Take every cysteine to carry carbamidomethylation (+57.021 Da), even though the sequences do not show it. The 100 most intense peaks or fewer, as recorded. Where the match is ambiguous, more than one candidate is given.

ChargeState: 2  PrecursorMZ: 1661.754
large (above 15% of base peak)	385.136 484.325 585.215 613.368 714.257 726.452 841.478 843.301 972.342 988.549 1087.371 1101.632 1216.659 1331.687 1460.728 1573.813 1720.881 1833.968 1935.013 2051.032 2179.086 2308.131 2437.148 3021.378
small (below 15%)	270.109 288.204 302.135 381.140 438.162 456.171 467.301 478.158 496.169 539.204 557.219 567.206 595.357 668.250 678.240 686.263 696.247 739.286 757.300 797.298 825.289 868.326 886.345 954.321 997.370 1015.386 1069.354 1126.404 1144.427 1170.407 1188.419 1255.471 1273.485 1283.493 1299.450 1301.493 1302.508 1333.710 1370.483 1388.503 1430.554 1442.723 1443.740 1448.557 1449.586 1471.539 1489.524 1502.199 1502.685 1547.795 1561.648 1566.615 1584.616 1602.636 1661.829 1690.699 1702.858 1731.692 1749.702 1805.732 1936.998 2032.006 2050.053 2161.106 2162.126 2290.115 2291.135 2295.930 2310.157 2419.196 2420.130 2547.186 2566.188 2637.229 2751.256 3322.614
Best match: TAEPGDDAEEEEDTLFLEDDLFDLEPVLR (confidence 0.99)
Mods: none; Molecular formula: C144H216N32O58; Intensity explained: 73%; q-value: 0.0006; Protein match: DUF177 domain-containing protein (SRIMR7_11270, A0ABY3YZK4); Species: Streptomyces rimosus; Observed mass: 3321.493 Da
Peak labels: 288.204 -> y2, 484.325 -> y4, 613.368 -> y5, 726.452 -> y6, 841.478 -> y7, 988.549 -> y8, 1101.632 -> y9, 1216.659 -> y10, 1331.687 -> y11, 1460.728 -> y12, 1573.813 -> y13, 1720.881 -> y14, 1833.968 -> y15, 1935.013 -> y16, 2050.053 -> y17, 2179.086 -> y18, 2308.131 -> y19, 2637.229 -> y22, 3021.378 -> y26, 302.135 -> b3, 686.263 -> b7, 757.300 -> b8, 886.345 -> b9, 1015.386 -> b10, 1144.427 -> b11, 1388.503 -> b13, 1602.636 -> b15, 1749.702 -> b16, 467.301 -> y4-NH3, 595.357 -> y5-H2O, 1442.723 -> y12-H2O, 1702.858 -> y14-H2O, 2290.115 -> y19-H2O, 2420.130 -> y20-NH3, 1502.199 -> y26-H2O²⁺, 668.250 -> b7-H2O, 739.286 -> b8-H2O, 868.326 -> b9-H2O, 997.370 -> b10-H2O, 1255.471 -> b12-H2O, 1370.483 -> b13-H2O, 1471.539 -> b14-H2O, 1584.616 -> b15-H2O, 1731.692 -> b16-H2O, 270.109 -> internal-PGD, 385.136 -> internal-PGDD, 456.171 -> internal-PGDDA, 585.215 -> internal-PGDDAE, 2291.135 -> y19-H2O 13C

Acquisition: The analysed material came from Streptomyces rimosus subsp. rimosus. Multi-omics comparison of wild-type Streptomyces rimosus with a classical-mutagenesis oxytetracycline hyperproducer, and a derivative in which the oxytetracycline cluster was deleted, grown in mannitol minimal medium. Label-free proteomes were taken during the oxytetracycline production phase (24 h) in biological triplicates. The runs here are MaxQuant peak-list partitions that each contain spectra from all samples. Experimental condition: material: cells. Proteins were proteolysed with trypsin. What were the spectra measured on? Q Exactive HF. The software merged each recognised isotope cluster into one peak at charge 1.